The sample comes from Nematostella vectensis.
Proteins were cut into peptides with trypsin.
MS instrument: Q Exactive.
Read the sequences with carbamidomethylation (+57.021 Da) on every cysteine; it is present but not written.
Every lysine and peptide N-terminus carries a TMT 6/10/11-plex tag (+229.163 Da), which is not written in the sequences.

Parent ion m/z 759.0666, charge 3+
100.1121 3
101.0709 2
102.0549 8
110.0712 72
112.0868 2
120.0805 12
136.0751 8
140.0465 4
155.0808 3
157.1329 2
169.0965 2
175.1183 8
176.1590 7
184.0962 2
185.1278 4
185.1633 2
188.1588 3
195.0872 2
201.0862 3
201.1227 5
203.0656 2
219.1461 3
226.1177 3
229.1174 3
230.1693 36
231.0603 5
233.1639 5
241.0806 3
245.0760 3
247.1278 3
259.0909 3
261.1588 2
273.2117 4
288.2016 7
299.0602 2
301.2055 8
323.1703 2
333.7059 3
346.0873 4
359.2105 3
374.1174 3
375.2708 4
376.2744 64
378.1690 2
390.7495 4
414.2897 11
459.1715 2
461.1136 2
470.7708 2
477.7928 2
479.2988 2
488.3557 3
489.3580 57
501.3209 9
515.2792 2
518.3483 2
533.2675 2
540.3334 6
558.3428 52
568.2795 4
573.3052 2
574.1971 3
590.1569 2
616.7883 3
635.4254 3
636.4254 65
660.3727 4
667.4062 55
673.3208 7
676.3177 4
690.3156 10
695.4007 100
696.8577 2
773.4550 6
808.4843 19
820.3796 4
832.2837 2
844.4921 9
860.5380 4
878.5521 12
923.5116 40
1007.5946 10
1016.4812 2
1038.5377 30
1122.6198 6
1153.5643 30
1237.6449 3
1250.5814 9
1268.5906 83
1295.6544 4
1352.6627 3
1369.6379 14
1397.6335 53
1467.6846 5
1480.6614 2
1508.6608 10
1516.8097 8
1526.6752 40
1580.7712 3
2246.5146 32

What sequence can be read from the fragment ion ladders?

For precursor m/z 759.0666 and charge 3+: neutral mass 2274.178 Da.

The y series is read from the C-terminus and starts from water plus a proton (19.018):
y1 376.2744: +357.2566 = K(+229.16)
y2 489.3580: +113.0836 = L/I
y3 636.4254: +147.0674 = F
y5 878.5521: +242.1267 = a gap that fits E + L/I (order open)
y6 1007.5946: +129.0425 = E
y7 1122.6198: +115.0252 = D
y8 1237.6449: +115.0251 = D
y9 1352.6627: +115.0178 = D
y11 1580.7712: +228.1085 = a gap that fits D + L/I, or E + V, or M + P (order open)
Going from the last y ion to the whole peptide (MH+): 694.41 = a stretch of undetermined residues

b series (read from the N-terminus; start 1.007, a proton):
b1 301.2055: +300.1982 = A with the terminal +229.16
b2 414.2897: +113.0842 = L/I
b3 501.3209: +87.0312 = S
b4 558.3428: +57.0219 = G
b5 695.4007: +137.0579 = H
b6 808.4843: +113.0836 = L/I
b7 923.5116: +115.0273 = D
b8 1038.5377: +115.0261 = D
b9 1153.5643: +115.0266 = D
b10 1268.5906: +115.0263 = D
b11 1397.6335: +129.0429 = E
b12 1526.6752: +129.0417 = E

The complement of y 636.4254 lies 113.09 from b 1526.6752: L/I

The matched peptide is AISGHLDDDDEELFLK, calculated mass 2274.179 Da. Note that the steps do not separate L from I.

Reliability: confident, 99%
Fragment ions: b5+ (695.4007); b10+ (1268.5906); imm(H) (110.0712); y3+ (636.4254); y1+ (376.2744); y2+ (489.3580); a5+ (667.4062); b11+ (1397.6335); b4+ (558.3428); b7+ (923.5116); b12+ (1526.6752); cleaved tag (230.1693); b9+ (1153.5643); b8+ (1038.5377); b6+ (808.4843); a11+ (1369.6379); imm(F) (120.0805); y5+ (878.5521); b2+ (414.2897); y6+ (1007.5946); b12-H2O+ (1508.6608); b11-H2O++ (690.3156); b3+ (501.3209); b10-H2O+ (1250.5814); b1+ (301.2055); imm(E) (102.0549); y7+ (1122.6198); b4-H2O+ (540.3334); int DD (231.0603); int IS (201.1227); int LF-CO (233.1639); b9-H2O++ (568.2795); b13++ (820.3796); int DDD (346.0873); a1+ (273.2117); y5-H2O+ (860.5380); y9+ (1352.6627); int EE (259.0909); int DE (245.0760); y8+ (1237.6449); int DEE (374.1174); int LD (229.1174); y11+ (1580.7712); int EE-H2O (241.0806); int DDDD (461.1136); int DD-CO (203.0656); int GH (195.0872); int LDDD (459.1715); int LF (261.1588)